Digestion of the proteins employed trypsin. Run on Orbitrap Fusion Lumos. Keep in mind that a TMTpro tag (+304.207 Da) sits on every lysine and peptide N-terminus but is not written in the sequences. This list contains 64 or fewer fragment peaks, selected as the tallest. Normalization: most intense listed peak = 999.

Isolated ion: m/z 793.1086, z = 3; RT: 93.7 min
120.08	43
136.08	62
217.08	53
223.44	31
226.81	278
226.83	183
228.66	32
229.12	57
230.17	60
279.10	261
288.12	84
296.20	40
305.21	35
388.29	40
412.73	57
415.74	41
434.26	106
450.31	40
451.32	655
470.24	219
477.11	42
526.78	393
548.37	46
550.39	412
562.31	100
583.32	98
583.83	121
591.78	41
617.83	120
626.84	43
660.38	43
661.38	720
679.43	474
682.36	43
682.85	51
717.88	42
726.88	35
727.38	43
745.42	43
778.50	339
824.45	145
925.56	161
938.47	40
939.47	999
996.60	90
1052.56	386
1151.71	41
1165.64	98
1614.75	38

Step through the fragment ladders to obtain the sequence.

With a charge of 3+, the precursor at m/z 793.1086 amounts to 2376.304 Da as a neutral molecule.

y series, read from the C-terminus, starting from water plus a proton (19.018):
y1 451.32: +432.30 = K(+304.21)
y2 550.39: +99.07 = V
y3 679.43: +129.04 = E
y4 778.50: +99.07 = V
y5 925.56: +147.06 = F
y6 996.60: +71.04 = A
Remainder from the last y ion to MH+: 1380.71 = a stretch that the mass alone does not identify

b fragments, read from the N-terminus, starting with one proton (1.007):
b1 434.26: +433.25 = perhaps E, after taking off the terminal +304.21
b(n) 562.31: +128.05 = tentatively Q, or A + G, order unknown
b(n) 661.38: +99.07 = V
b(n) 824.45: +163.07 = Y
b(n) 939.47: +115.02 = D
b(n) 1052.56: +113.09 = L/I
b(n) 1165.64: +113.08 = L/I

The complement of y 996.60 lies 216.08 from b 1165.64: tentatively C + L/I, or D + T, or E + S, order unknown

What the steps support is <gap 433.25><gap 128.05>VYDLL<gap 216.08>AFVEVK; they leave the rest open. Read L as L or I.

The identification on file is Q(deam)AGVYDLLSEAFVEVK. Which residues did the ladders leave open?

(tmtpro)-Q(deam) weighs 433.250, for the gap of 433.25.
AG weighs 128.059, for the gap of 128.05.
SE weighs 216.075, for the gap of 216.08.
Total: 2376.307 Da calculated, 2376.304 Da from the precursor.

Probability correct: 99%
Peak labels:
  451.32 y1
  550.39 y2
  679.43 y3
  778.50 y4
  925.56 y5
  996.60 y6
  434.26 b1
  562.31 b3
  661.38 b4
  824.45 b5
  939.47 b6
  1052.56 b7
  1165.64 b8
  217.08 internal-SE
  229.12 internal-DL
  279.10 internal-YD
  288.12 internal-SEA
  120.08 Imm-F
  136.08 Imm-Y
  305.21 whole tag